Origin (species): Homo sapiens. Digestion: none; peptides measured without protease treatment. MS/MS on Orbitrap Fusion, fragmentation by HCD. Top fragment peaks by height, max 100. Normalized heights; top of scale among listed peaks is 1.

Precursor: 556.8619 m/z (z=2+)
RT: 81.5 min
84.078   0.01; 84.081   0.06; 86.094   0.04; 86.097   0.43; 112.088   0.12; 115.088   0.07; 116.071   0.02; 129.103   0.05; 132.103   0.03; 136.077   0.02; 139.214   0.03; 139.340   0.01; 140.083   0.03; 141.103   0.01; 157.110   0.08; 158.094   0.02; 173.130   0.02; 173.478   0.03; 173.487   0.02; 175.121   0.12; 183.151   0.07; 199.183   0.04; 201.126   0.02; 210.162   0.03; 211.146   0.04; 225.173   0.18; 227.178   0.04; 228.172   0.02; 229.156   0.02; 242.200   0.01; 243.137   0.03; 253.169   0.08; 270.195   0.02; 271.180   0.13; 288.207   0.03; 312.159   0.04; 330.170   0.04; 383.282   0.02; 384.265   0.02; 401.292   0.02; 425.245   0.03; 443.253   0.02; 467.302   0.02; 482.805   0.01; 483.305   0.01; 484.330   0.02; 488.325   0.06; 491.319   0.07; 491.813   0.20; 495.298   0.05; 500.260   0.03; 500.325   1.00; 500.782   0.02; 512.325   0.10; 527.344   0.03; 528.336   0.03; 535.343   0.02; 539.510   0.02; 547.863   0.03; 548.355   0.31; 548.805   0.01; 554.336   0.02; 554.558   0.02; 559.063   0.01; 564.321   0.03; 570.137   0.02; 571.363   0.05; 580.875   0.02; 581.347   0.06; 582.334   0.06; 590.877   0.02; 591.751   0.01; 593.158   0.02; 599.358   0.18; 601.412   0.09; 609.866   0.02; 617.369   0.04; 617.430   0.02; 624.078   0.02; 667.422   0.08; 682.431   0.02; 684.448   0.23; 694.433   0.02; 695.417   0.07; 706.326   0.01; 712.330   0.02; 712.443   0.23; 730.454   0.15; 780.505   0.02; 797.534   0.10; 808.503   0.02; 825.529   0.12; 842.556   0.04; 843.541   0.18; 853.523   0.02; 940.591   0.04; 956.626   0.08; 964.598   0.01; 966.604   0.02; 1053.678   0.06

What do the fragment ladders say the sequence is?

The precursor, m/z 556.8619 with charge state 2+, has neutral mass 1111.709 Da.

y-ion ladder, read starting at the C-terminus, from H2O plus a proton (19.018):
y1 132.103: +113.085 = L/I
y2 288.207: +156.104 = R
y3 401.292: +113.085 = L/I
y5 601.412: +200.120 = a gap that could be L/I + S, or T + V
y6 730.454: +129.042 = E
y7 843.541: +113.087 = L/I
y8 956.626: +113.085 = L/I
From: last y ion; to: whole peptide (MH+); difference: 156.09 = R

b ions: N-terminus first, starting mass one proton (1.007):
b2 270.195: +269.188 = a gap that could be L/I + R
b3 383.282: +113.087 = L/I
b4 512.325: +129.043 = E
b5 599.358: +87.033 = S
b6 712.443: +113.085 = L/I
b7 825.529: +113.086 = L/I
The last b ion falls 269.18 short of MH+ minus water, which corresponds to a gap that could be L/I + R

The matching peptide is RLLESLIRL; 1111.708 Da is its calculated mass. Caveat: nothing in these steps tells L from I.

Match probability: 0.99
Fragment ions: [(132.103, "y1"), (288.207, "y2"), (401.292, "y3"), (601.412, "y5"), (730.454, "y6"), (843.541, "y7"), (956.626, "y8"), (270.195, "b2"), (383.282, "b3"), (512.325, "b4"), (599.358, "b5"), (712.443, "b6"), (825.529, "b7"), (491.319, "b8^2"), (271.180, "y2-17"), (384.265, "y3-17"), (253.169, "b2-17"), (495.298, "b4-17"), (581.347, "b5-18"), (582.334, "b5-17"), (694.433, "b6-18"), (695.417, "b6-17"), (808.503, "b7-17"), (964.598, "b8-17"), (482.805, "b8-17^2"), (242.200, "a2"), (484.330, "a4"), (571.363, "a5"), (684.448, "a6"), (797.534, "a7"), (547.863, "prec-18^2"), (548.355, "prec-17^2"), (173.130, "SL-28 internal"), (199.183, "LL-28 internal"), (201.126, "SL internal"), (227.178, "LL internal"), (243.137, "LE internal"), (312.159, "LES-18 internal"), (330.170, "LES internal"), (443.253, "LLES internal"), (86.097, "Imm-L/I"), (112.088, "Imm-R-17"), (483.305, "b8-17^2+i")]